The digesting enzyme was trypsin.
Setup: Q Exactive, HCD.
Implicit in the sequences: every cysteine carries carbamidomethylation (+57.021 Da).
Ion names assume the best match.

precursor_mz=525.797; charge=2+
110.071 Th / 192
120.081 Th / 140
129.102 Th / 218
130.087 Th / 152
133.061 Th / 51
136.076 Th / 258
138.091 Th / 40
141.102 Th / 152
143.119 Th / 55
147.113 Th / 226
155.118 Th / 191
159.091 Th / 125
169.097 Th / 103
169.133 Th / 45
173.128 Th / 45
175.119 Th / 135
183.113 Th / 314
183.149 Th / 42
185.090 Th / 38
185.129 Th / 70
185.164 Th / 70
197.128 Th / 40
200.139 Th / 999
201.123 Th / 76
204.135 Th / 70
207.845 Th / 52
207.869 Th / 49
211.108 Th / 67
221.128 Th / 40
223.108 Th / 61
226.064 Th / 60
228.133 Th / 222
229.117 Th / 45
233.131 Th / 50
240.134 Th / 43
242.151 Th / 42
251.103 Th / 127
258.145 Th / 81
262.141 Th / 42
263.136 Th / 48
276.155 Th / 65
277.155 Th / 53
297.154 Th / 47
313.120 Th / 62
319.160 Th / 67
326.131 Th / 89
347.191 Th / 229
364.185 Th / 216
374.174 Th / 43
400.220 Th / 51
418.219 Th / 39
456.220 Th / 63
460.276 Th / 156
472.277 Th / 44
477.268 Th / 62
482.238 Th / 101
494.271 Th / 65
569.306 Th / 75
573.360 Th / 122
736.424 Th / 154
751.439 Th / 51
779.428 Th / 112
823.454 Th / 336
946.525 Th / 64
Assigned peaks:
m/z 147.113: y(1) +K
m/z 276.155: y(2) +E
m/z 347.191: y(3) +A
m/z 460.276: y(4) +L
m/z 573.360: y(5) +L
m/z 736.424: y(6) +Y
m/z 823.454: y(7) +S
m/z 228.133: b(2) +NL
m/z 129.102: y(1)-H2O
m/z 130.087: y(1)-NH3
m/z 258.145: y(2)-H2O
m/z 211.108: b(2)-NH3
m/z 297.154: b(3)-H2O
m/z 200.139: a(2)
m/z 173.128: internal LS-CO
m/z 183.113: internal LS-H2O
m/z 185.129: internal LA
m/z 201.123: internal LS
m/z 223.108: internal SY-CO
m/z 251.103: internal SY
m/z 277.155: internal YL
m/z 364.185: internal LSY
m/z 477.268: internal LSYL
m/z 136.076: imm Y
Suggested sequence: NLSYLLAEK - 0.99
PTMs: none | Calculated mass: 1049.5757 Da | Bond coverage: 7 of 8 | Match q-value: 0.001 | Residues the ladder does not order: N1-L2